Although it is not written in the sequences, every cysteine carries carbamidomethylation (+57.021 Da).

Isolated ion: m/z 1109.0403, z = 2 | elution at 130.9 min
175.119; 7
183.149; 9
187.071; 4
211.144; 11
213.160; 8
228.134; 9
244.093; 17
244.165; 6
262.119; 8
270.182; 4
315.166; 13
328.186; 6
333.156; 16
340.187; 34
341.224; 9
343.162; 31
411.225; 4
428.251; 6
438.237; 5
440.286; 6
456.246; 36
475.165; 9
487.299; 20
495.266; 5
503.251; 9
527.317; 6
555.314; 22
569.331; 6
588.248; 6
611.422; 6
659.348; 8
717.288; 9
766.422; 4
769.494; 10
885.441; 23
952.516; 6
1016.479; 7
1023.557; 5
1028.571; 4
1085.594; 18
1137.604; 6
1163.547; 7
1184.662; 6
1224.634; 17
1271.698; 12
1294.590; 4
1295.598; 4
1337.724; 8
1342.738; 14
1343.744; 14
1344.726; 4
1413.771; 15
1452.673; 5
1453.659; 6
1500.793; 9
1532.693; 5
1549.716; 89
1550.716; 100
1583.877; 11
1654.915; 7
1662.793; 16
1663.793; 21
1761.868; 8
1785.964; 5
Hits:
  DAGVLVLPGTM(ox)FMPEGDPAGAR	weak, 55%
  DAGVLVLPGTMFM(ox)PEGDPAGAR	very weak, 35%
Source protein: aspartate transaminase (KBY27_00150, A0A9Q3ZMD6)
Protein's organism: Ruegeria pomeroyi
Neutral mass: 2216.066 Da
Identified fragments for the leading candidate:
175.119  y1
187.071  b2
244.093  b3
315.166  a4
343.162  b4
428.251  a5
438.237  b5-H2O
456.246  b5
527.317  a6
555.314  b6

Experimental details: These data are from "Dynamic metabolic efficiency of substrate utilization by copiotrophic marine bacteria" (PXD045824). Species listed for the study: Alteromonas macleodii and Ruegeria pomeroyi DSS-3. The proteins were cleaved with trypsin. Mass spectrometer used: Orbitrap Fusion.